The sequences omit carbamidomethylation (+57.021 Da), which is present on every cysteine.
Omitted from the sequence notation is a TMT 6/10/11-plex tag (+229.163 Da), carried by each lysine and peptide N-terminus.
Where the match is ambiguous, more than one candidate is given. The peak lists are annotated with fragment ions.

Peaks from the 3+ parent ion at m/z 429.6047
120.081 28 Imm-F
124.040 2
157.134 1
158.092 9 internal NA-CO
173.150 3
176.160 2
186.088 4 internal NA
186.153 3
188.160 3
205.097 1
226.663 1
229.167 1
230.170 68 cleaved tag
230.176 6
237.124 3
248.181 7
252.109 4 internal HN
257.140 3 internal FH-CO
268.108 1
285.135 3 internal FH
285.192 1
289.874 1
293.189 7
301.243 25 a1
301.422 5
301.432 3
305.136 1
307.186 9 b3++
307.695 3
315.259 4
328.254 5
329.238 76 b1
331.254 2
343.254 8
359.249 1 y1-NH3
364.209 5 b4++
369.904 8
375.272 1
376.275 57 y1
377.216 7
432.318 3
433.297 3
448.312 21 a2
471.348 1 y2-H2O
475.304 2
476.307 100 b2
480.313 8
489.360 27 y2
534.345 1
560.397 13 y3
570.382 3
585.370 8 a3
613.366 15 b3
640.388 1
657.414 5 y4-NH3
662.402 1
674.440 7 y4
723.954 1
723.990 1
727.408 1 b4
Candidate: VFHNALK [high]
Modified residues: only the fixed ones
Calculated monoisotopic mass: 1285.7912 Da
Error: +0.8 ppm
Cleavages seen: 6 of 6
Taxon: Mus musculus
Order not fixed by the main ion series: none

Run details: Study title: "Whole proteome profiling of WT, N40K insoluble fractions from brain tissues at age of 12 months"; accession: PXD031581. The biological material was derived from Mus musculus. Recorded for this sample: run type: fraction series; material: hippocampus; time: 12 months of age; extract: RIPA-insoluble fraction (8 M urea, 2% SDS); tmt mix: wild type and N40K transgenic; fraction: 33. The digesting enzyme was trypsin. Tandem mass spectra were obtained on Q Exactive HF by means of HCD fragmentation.